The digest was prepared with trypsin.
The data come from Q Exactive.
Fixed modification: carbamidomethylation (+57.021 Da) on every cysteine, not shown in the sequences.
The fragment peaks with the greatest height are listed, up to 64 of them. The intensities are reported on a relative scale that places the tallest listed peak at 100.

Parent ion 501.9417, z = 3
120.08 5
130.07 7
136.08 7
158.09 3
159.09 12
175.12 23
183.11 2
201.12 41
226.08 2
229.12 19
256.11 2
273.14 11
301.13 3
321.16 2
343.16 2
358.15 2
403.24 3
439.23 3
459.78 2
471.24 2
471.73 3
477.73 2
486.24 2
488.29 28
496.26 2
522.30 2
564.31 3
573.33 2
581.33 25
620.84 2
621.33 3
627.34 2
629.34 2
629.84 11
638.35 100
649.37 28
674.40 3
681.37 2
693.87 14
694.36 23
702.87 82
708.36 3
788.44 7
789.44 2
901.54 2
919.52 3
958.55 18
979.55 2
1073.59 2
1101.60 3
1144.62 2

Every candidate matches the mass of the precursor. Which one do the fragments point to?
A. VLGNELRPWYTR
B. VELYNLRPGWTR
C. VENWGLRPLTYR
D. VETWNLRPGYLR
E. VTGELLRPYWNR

C
The counts of b and y ions that match are 3 for A, 4 for B, 11 for C, 4 for D and 3 for E.

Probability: 99%
Peak annotations: 136.08 Y immonium, 158.09 y1-NH3, 159.09 W immonium, 175.12 y1, 201.12 a2, 229.12 b2, 273.14 int. NW-CO, 301.13 int. NW, 321.16 y2-NH3, 343.16 b3, 358.15 int. NWG, 403.24 y6++, 439.23 y3, 459.78 y7++, 488.29 y8++, 496.26 precursor-NH3+++, 581.33 y9++, 629.34 y10-H2O++, 629.84 y10-NH3++, 638.35 y10++, 649.37 y5, 693.87 y11-H2O++, 694.36 y11-NH3++, 702.87 y11++, 788.44 y6-NH3, 958.55 y8-NH3